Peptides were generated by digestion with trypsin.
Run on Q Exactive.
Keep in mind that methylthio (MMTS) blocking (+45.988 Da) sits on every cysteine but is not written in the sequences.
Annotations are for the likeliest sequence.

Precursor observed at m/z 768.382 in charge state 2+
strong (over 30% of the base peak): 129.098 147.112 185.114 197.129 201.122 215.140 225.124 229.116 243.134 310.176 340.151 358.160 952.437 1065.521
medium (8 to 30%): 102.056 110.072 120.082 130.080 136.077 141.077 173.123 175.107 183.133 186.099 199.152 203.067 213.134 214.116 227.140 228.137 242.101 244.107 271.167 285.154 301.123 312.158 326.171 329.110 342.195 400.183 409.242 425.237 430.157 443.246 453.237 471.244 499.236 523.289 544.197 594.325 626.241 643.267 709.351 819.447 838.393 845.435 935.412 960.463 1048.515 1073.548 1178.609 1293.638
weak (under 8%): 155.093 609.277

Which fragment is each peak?
mz,ion
147.112,y1+ +K
310.176,y2+ +Y
409.242,y3+ +V
523.289,y4+ +N
594.325,y5+ +A
709.351,y6+ +D
838.393,y7+ +E
952.437,y8+ +N
1065.521,y9+ +L
1178.609,y10+ +L
1293.638,y11+ +D
243.134,b2+ +EL
358.160,b3+ +D
471.244,b4+ +L
935.412,y8-NH3+
225.124,b2-H2O+
340.151,b3-H2O+
453.237,b4-H2O+
102.056,a1+
215.140,a2+
201.122,LD-CO internal
229.116,LD internal
285.154,ANV internal
400.183,DANV internal
430.157,NEDA internal
136.077,imm. Y

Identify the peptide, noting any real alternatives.
ELDLLNEDANVYK
P(correct): 99%
Lower-ranked matches: n/a

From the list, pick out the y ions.
y1, y2, y3, y4, y5, y6, y7, y8, y9, y10 and y11.

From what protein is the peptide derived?
Prefoldin subunit 6 (M1AKV0), residues 51 to 63 (not unique: other genes encoding it, 1).

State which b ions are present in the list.
b2, b3 and b4.